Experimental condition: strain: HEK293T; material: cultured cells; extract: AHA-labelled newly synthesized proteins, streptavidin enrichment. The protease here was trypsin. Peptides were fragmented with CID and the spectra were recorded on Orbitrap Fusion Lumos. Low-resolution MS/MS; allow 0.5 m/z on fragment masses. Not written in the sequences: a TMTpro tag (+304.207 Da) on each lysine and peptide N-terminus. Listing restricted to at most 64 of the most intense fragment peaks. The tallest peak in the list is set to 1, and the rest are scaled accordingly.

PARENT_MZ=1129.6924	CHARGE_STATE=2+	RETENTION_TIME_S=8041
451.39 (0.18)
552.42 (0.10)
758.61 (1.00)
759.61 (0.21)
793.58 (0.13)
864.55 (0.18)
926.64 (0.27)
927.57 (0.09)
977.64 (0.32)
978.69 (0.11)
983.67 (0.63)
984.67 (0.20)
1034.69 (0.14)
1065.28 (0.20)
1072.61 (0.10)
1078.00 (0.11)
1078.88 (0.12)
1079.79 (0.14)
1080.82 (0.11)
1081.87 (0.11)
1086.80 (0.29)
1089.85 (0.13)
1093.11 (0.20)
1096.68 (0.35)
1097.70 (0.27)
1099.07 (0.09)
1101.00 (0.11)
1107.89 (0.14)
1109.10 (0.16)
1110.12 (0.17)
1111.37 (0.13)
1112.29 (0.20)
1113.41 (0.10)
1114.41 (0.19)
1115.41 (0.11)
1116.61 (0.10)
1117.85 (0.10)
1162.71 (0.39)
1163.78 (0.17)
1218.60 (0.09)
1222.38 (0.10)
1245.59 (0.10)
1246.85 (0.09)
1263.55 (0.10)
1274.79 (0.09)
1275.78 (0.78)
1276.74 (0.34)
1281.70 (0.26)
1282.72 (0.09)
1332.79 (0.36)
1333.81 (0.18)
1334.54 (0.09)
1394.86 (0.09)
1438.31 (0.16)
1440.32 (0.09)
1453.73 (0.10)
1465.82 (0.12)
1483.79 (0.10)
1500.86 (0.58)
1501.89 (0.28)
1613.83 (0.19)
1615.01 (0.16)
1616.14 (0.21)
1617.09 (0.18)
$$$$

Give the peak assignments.
y1 +K (451.39), y4 +PPL (758.61), y6 +PA (926.64), y7 +G (983.67), y8 +I (1096.68), y10 +GQ (1281.70), y11 +L (1394.86), y12 +A (1465.82), b4 (793.58), b5 +A (864.55), b6 +L (977.64), b7 +G (1034.69), b8 +Q (1162.71), b9 +I (1275.78), b10 +G (1332.79), b12 +PA (1500.86), b12-NH3 (1483.79), y4 isotope (759.61), y6 isotope (927.57), b6 isotope (978.69), y7 isotope (984.67), y8 isotope (1097.70), b8 isotope (1163.78), b9 isotope (1276.74), y10 isotope (1282.72), b10 isotope (1333.81), b12 isotope (1501.89)

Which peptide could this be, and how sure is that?
- LFVEALGQIGPAPPLK | high

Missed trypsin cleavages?
Missed cleavages: none.